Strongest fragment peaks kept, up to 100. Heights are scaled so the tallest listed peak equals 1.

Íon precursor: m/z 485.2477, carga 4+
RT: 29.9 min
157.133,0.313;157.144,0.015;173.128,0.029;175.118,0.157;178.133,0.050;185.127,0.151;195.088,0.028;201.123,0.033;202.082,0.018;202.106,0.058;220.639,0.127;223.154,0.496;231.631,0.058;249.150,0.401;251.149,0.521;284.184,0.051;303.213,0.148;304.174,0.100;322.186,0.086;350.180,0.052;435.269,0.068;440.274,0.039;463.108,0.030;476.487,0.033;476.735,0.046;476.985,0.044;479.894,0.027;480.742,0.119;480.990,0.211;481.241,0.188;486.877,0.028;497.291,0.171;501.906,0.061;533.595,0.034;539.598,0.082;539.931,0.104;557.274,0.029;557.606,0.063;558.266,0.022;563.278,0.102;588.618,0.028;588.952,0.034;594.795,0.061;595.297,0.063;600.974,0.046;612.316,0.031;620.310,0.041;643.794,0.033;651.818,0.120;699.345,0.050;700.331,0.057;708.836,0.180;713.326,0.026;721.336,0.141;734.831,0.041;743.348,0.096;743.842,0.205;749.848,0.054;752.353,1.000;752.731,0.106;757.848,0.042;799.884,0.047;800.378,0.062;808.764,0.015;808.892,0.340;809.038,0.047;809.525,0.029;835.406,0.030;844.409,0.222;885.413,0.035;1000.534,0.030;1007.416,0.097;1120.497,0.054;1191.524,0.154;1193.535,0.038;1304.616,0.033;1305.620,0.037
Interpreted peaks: y_1 +R at 175.118, y_2 +K at 303.213, y_3 +H at 440.274, y_3 2+ at 220.639, y_4 +G at 497.291, y_4 2+ at 249.150, y_5 +D at 612.316, y_6 +S at 699.345, y_6 2+ at 350.180, y_8 +GE at 885.413, y_10 2+ +FR at 594.795, y_11 2+ +N at 651.818, y_12 2+ +N at 708.836, y_13 2+ +S at 752.353, y_13 3+ at 501.906, y_14 2+ +L at 808.892, y_14 3+ at 539.598, y_15 2+ +A at 844.409, y_15 3+ at 563.278, y_16 3+ +L at 600.974, b_2 +HL at 251.149, b_3 +A at 322.186, b_4 +L at 435.269, b_11 2+ at 620.310, b_13 2+ +SD at 721.336, b_14 2+ +G at 749.848, b_16 3+ +HK at 588.618, y_5-NH3 at 595.297, y_12-NH3 2+ at 700.331, y_13-H2O 2+ at 743.348, y_13-NH3 2+ at 743.842, y_14-H2O 2+ at 799.884, y_14-NH3 2+ at 800.378, y_15-H2O 2+ at 835.406, b_3-H2O at 304.174, a_2 at 223.154, prec-H2O 4+ at 480.742, prec-NH3 4+ at 480.990, internal LA-CO at 157.133, internal LS-CO at 173.128, internal LA at 185.127, internal GH at 195.088, internal LS at 201.123, internal SN at 202.082, prec-NH3 4+ isotope at 481.241, y_14 3+ isotope at 539.931, b_16 3+ isotope at 588.952
Peptide: HLALSNNFRGESDGHKR (near certain, 99%)
Elemental formula: C81H128N30O26 | Bonds covered: 14 of 16

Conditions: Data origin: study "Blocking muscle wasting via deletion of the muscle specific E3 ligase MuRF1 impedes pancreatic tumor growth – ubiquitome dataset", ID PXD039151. Sample from Mus musculus. The sample: material: tibialis anterior muscle (pooled); extract: diGly (K-ε-GG) ubiquitin remnant peptide enrichment. Digestion of the proteins employed trypsin. The spectra come from Orbitrap Fusion Lumos, and fragmentation was by HCD.